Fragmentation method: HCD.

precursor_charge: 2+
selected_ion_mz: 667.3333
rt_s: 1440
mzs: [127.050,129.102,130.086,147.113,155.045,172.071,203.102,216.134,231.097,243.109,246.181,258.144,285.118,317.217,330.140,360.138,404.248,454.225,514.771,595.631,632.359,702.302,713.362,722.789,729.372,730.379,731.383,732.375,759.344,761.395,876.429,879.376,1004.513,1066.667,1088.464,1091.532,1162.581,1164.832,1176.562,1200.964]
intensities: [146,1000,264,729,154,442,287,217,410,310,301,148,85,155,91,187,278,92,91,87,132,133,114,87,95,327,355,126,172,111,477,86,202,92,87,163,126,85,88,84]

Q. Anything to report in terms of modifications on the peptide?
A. No, nothing to report.

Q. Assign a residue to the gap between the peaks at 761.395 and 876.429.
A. It works out to 115.034, which fits aspartate (D) (residue mass 115.027).

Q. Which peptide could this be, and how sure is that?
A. GNASKDEIDSAVK
Estimated probability: 0.99

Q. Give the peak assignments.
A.
129.102  y1-18
130.086  y1-17
147.113  y1
155.045  b2-17
172.071  b2
216.134  int SK
243.109  b3
246.181  y2
258.144  int SAV
317.217  y3
330.140  b4
404.248  y4
632.359  y6
702.302  b7
761.395  y7
876.429  y8
1004.513  y9
1162.581  y11

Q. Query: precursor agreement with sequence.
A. Calculated m/z: 667.3333; error: -0.1 ppm.

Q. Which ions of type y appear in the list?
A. y1, y2, y3, y4, y6, y7, y8, y9 and y11.

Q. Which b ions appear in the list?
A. b2, b3, b4 and b7.

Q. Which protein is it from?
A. Tryptophan--tRNA ligase, cytoplasmic (WARS1, P23381), residues 29 to 41.